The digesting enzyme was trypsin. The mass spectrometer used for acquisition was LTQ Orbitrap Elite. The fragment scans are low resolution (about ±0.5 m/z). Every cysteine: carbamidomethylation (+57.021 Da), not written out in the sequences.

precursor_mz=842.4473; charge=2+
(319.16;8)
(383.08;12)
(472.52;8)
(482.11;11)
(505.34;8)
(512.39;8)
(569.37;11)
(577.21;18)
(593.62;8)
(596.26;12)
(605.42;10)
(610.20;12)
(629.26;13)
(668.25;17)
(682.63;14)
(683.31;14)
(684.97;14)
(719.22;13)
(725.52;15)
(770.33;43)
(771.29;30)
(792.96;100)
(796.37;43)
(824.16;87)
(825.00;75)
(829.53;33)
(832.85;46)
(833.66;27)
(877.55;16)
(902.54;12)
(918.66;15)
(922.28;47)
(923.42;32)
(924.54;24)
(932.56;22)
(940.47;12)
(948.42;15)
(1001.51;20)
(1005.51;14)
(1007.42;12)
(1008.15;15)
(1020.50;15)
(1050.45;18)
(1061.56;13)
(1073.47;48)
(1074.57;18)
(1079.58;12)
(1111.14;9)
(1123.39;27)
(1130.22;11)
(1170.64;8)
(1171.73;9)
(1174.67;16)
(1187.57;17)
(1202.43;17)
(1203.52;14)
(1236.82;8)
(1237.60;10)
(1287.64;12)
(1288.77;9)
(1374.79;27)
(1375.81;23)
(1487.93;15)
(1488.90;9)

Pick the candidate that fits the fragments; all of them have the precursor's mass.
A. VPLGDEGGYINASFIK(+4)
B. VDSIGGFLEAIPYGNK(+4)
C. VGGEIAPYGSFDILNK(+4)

A: VPLGDEGGYINASFIK(+4).

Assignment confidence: near certain
Assigned peaks:
b5	482.11
y5	569.37
b7	668.25
y6	683.31
y15(2+)	792.96
y7	796.37
b10	1001.51
y10	1073.47
y10 iso1	1074.57
y11	1202.43
y11 iso1	1203.52
y13	1374.79
y13 iso1	1375.81
y14	1487.93
y14 iso1	1488.90